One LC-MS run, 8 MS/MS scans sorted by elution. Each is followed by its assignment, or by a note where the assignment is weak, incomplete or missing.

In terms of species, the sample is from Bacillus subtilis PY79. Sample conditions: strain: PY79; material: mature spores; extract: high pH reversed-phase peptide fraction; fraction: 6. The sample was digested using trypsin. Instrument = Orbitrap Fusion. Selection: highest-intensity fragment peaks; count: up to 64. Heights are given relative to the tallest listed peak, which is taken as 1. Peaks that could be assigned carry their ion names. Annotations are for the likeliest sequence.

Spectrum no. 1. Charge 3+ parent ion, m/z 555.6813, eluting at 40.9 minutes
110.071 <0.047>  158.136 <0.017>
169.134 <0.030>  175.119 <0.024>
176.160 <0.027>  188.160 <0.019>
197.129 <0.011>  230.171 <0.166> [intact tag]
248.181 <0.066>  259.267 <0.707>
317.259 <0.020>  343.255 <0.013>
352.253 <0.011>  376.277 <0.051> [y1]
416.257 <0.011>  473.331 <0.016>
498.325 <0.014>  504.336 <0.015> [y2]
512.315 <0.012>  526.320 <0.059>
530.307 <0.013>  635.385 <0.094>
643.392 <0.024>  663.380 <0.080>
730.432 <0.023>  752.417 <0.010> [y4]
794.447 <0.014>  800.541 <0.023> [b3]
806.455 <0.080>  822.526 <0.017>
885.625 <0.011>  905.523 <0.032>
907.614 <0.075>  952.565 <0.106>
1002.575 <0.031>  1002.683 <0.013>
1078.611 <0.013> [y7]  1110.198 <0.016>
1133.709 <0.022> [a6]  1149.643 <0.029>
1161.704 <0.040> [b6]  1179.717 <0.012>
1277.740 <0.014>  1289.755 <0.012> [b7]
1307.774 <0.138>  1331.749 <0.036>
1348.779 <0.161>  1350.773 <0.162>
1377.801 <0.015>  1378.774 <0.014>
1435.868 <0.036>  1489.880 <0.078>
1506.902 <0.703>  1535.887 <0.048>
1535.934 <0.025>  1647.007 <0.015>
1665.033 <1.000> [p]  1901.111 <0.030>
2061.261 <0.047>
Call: [+229.1629]-K[+229.1629]VNIPEQK[+229.1629] with a sodium ion in place of a proton (+21.982 Da); the site is not settled
P(correct): 0.40
Also possible: none

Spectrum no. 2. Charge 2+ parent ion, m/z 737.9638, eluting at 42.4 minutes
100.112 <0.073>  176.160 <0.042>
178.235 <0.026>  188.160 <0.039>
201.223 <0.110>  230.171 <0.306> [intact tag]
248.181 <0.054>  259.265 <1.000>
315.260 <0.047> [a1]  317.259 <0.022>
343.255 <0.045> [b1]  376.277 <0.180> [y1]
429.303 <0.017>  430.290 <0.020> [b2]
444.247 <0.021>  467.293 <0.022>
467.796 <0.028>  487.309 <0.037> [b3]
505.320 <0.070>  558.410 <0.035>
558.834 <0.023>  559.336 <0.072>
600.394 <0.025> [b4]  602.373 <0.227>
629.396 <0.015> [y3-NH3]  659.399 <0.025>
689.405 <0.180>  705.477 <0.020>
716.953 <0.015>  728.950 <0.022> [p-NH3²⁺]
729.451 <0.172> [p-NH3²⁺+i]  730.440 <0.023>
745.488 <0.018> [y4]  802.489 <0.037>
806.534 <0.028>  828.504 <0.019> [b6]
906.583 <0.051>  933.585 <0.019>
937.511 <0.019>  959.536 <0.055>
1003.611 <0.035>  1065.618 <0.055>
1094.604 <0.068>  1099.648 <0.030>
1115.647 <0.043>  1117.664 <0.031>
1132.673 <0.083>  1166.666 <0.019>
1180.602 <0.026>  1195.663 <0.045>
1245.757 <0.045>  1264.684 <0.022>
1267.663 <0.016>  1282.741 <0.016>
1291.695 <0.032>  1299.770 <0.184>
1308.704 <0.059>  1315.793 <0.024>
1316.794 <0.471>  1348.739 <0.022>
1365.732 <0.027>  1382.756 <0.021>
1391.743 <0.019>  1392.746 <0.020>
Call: [+229.1629]-LSGIEVNRK[+229.1629] with an M+1 precursor
P(correct): 0.85
Also possible: none
Chemical formula: C59[13C]8H118N16[15N]2O18
Theoretical neutral mass: 1472.9081 Da
Protein: Large ribosomal subunit protein bL20 (rplT, P55873)

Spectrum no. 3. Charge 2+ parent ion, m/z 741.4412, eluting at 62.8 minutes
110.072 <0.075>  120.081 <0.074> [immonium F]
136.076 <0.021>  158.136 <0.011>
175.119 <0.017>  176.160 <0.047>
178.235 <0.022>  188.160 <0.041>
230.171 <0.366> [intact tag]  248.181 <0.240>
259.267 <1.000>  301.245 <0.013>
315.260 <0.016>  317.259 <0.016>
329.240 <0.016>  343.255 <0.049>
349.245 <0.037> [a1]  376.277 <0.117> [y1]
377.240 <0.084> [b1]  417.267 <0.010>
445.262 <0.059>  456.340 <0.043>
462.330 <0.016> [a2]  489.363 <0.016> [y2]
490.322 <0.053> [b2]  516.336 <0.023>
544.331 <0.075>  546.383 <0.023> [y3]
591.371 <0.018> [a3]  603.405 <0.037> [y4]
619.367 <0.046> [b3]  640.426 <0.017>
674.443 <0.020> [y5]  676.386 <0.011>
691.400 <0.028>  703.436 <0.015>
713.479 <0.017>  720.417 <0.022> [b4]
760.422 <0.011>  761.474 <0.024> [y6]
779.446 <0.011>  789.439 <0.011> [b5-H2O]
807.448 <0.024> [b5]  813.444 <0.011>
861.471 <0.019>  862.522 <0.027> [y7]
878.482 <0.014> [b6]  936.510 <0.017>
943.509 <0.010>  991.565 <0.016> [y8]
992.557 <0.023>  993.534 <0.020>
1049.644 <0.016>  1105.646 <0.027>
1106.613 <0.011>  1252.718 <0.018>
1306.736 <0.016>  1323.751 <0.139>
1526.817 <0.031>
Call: [+229.1629]-FLETSAGGLK[+229.1629] with an M+1 precursor
P(correct): 0.99
Also possible: none
Chemical formula: C62[13C]8H115N13[15N]2O19
Theoretical neutral mass: 1479.8703 Da
Protein: DNA helicase IV (helD, O32215)

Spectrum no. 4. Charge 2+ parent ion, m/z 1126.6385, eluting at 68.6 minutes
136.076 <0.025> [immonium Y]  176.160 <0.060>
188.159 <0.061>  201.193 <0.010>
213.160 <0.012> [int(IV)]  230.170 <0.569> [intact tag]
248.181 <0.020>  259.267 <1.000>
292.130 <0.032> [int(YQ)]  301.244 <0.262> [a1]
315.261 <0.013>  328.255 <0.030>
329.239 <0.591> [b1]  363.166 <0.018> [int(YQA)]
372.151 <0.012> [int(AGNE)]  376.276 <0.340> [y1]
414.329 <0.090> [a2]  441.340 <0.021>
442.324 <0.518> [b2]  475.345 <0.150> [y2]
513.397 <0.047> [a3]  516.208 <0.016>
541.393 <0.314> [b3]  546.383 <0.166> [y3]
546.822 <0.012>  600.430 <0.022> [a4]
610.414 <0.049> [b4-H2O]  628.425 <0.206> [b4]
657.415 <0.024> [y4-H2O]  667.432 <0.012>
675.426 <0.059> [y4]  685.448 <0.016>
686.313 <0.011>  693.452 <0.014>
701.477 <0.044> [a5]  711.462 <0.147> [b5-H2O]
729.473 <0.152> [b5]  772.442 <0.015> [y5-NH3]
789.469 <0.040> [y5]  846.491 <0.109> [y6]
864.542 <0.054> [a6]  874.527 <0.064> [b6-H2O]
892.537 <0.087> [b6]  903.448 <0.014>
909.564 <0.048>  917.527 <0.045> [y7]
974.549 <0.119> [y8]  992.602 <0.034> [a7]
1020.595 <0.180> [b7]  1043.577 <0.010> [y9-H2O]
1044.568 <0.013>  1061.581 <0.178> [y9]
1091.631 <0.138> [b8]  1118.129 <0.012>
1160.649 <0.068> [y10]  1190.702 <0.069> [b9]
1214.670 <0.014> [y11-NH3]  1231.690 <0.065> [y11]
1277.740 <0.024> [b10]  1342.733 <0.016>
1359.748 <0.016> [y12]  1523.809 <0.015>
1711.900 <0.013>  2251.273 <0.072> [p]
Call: [+229.1629]-VIVSTYQAVSGAGNEAVK[+229.1629] with an M+1 precursor
P(correct): 0.99
Also possible: none
Chemical formula: C94[13C]8H169N23[15N]2O31
Theoretical neutral mass: 2250.2625 Da
Protein: Aspartate-semialdehyde dehydrogenase (asd, Q04797)

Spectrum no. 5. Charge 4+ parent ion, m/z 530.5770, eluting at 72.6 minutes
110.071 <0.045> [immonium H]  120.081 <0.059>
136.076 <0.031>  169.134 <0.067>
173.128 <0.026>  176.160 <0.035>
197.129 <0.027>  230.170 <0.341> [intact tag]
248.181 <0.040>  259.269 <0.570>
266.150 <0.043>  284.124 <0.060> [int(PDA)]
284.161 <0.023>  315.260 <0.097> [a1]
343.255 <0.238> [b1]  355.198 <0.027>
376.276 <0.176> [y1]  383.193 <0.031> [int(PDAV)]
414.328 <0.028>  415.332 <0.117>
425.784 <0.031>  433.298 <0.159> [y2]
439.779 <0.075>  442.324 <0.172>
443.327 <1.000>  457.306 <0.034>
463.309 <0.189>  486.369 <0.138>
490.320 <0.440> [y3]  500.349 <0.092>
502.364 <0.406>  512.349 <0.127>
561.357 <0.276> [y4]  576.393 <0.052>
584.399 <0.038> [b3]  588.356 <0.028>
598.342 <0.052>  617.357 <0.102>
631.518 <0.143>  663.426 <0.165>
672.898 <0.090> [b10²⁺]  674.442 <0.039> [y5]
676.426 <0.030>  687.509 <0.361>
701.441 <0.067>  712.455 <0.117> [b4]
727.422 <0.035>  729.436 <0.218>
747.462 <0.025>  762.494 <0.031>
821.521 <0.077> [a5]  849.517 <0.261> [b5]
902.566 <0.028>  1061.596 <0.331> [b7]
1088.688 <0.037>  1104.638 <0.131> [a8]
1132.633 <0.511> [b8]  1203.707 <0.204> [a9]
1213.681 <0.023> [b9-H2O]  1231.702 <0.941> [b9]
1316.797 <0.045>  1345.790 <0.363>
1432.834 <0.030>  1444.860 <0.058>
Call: [+229.1629]-ILQQHPDAVLVIAGGK[+229.1629] with an M+2 precursor
P(correct): 0.99
Also possible: none
Chemical formula: C91[13C]8H167N23[15N]2O25
Theoretical neutral mass: 2116.2774 Da
Protein: Putative glycosyltransferase YtcC (ytcC, O34413)

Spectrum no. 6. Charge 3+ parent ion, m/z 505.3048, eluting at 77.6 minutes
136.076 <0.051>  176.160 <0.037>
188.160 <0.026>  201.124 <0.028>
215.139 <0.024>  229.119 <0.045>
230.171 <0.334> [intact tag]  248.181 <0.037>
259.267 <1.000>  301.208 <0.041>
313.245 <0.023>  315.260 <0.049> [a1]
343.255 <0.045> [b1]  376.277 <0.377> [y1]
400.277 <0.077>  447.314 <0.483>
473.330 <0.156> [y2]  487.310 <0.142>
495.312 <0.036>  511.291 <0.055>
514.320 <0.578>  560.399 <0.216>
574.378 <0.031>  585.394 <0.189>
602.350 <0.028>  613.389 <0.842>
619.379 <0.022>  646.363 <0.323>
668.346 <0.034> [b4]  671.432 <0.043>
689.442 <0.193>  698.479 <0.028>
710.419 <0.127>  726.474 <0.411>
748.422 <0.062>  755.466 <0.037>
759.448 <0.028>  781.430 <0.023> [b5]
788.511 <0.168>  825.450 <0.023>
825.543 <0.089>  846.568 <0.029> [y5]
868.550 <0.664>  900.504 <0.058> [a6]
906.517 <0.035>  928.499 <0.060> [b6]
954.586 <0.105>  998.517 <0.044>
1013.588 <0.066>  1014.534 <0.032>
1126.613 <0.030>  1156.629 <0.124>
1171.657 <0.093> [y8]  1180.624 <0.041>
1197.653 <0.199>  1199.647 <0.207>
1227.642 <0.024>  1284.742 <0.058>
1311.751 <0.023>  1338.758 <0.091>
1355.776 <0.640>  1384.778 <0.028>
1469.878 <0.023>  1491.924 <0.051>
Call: [+229.1629]-ITSDIFIPK[+229.1629], carrying a sodium ion in place of a proton (+21.982 Da) at an undetermined site
P(correct): 0.40
Also possible: none

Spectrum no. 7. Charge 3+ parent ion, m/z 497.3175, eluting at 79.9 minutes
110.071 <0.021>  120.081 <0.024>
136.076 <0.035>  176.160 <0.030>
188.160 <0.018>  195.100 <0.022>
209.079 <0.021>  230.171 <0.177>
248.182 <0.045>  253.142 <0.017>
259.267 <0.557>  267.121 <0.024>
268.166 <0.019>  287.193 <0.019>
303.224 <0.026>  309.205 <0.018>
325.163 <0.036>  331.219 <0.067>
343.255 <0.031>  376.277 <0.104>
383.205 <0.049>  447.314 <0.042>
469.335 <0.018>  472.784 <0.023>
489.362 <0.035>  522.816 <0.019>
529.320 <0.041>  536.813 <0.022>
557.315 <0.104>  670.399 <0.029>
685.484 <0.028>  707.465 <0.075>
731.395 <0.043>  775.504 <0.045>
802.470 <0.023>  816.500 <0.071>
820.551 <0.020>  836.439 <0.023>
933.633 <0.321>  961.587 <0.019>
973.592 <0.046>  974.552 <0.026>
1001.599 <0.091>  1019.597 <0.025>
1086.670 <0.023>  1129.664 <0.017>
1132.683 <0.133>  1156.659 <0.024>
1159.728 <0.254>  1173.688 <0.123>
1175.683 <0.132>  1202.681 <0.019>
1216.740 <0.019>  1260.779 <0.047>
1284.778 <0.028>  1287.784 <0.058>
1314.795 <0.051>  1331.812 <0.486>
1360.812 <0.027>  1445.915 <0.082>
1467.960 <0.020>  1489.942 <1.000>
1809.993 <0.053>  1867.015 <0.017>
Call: no reliable match

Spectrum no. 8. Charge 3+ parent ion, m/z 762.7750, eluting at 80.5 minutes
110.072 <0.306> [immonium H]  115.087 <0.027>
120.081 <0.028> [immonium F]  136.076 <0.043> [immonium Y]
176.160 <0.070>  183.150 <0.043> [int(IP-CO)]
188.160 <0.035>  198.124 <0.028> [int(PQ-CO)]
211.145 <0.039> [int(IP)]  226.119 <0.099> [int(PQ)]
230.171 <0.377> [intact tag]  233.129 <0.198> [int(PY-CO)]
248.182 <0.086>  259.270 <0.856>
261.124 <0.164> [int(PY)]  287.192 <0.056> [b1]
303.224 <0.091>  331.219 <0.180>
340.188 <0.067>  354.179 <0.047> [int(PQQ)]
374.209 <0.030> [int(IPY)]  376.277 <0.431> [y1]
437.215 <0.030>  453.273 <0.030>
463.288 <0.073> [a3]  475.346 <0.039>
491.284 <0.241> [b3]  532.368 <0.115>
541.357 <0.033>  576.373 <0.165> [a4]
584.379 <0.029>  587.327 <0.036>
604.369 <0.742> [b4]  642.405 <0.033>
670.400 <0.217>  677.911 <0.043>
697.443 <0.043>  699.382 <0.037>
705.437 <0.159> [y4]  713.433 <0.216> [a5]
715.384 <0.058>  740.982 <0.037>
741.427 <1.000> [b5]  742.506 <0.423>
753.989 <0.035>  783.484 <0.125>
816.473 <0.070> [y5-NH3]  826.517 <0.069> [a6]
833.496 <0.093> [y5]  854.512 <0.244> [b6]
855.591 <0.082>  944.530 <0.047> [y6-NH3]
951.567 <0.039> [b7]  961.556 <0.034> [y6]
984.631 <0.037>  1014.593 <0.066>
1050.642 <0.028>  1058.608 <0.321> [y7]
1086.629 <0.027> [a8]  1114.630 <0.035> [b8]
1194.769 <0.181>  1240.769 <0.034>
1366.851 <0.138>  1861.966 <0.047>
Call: [+229.1629]-GGFIHIPYIPQQTIDK[+229.1629] with an M+1 precursor
P(correct): 0.99
Also possible: none
Chemical formula: C102[13C]8H171N23[15N]2O27
Theoretical neutral mass: 2284.2985 Da
Protein: Pyrrolidone-carboxylate peptidase (pcp, P28618)